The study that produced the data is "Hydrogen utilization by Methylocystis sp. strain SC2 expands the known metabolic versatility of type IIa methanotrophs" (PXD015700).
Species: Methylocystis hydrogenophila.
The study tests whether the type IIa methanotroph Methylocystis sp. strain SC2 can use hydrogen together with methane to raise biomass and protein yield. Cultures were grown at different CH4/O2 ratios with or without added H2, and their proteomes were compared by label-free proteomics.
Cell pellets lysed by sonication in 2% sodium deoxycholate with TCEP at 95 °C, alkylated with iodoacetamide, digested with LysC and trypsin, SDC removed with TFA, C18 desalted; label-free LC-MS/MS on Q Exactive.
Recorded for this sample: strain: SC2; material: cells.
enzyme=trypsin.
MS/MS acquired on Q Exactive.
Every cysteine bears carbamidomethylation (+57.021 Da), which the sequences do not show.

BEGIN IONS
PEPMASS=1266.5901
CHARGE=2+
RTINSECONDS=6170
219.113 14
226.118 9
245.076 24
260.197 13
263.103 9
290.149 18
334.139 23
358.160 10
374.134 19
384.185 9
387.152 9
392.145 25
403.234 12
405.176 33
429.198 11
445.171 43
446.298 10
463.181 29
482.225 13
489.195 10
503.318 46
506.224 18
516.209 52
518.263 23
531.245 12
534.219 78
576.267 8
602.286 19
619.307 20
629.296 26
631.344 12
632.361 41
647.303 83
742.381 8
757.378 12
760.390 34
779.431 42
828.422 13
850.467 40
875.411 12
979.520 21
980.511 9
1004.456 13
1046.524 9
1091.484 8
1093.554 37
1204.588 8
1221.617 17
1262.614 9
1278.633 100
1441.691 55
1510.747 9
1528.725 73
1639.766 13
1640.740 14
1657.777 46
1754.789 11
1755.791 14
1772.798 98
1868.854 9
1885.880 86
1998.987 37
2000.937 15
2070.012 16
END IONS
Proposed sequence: EDFAALLDESYGQNEAFEGSVIK, confident, 99%
Theoretical neutral mass: 2531.1704 Da; Error: -1.9 ppm; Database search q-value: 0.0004; Observed mass: 2531.166 Da; Order not shown by the fragments: E1-D2, S20-V21, I22-K23
Labelled peaks:
mz,ion
260.197,y2
446.298,y4
503.318,y5
632.361,y6
779.431,y7
850.467,y8
979.520,y9
1093.554,y10
1221.617,y11
1278.633,y12
1441.691,y13
1528.725,y14
1657.777,y15
1772.798,y16
1885.880,y17
2070.012,y19
245.076,b2
392.145,b3
463.181,b4
534.219,b5
647.303,b6
760.390,b7
875.411,b8
1004.456,b9
1091.484,b10
1204.588,y11-17
1639.766,y15-18
1640.740,y15-17
1754.789,y16-18
1868.854,y17-17
374.134,b3-18
445.171,b4-18
516.209,b5-18
629.296,b6-18
742.381,b7-18
506.224,a5
619.307,a6
219.113,int(FA)
263.103,int(DF)
290.149,int(FAA)
334.139,int(DFA)
358.160,int(LDE)
403.234,int(FAAL)
405.176,int(DFAA)
1755.791,y16-18 iso1